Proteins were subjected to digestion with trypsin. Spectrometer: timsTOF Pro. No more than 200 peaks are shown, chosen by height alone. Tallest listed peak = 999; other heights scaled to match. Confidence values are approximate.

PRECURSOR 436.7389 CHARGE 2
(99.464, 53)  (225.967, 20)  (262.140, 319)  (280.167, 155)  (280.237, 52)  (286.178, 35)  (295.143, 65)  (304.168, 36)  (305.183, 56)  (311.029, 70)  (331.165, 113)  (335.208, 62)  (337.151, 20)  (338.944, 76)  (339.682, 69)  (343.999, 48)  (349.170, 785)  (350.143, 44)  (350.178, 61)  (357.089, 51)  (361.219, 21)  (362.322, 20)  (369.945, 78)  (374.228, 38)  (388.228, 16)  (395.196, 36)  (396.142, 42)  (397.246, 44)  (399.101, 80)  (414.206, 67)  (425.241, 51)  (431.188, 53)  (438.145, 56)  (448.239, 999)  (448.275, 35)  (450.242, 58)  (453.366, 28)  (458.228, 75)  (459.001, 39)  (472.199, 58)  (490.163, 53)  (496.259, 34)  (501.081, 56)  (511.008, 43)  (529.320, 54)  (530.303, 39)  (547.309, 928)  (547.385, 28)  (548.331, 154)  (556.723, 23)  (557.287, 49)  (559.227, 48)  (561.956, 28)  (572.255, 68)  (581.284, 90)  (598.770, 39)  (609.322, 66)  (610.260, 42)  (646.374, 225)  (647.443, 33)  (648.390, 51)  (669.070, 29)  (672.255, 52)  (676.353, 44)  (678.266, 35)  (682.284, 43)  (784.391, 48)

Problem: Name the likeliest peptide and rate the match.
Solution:
1. EPVVVSDK	95%

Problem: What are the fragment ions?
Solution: 262.140: y2, 349.170: y3, 448.239: y4, 547.309: y5, 646.374: y6, 425.241: b4, 331.165: y3-H2O, 397.246: a4, 286.178: internal-VVS

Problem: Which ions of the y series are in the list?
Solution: y2, y3, y4, y5 and y6.

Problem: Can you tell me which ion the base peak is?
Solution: The ion y4 accounts for m/z 448.239: the last 4 residues (VSDK), charge 1+.

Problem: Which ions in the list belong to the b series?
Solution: b4.

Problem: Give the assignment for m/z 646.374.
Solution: For m/z 646.374, the assignment is y6: the last 6 residues (VVVSDK), charge 1+.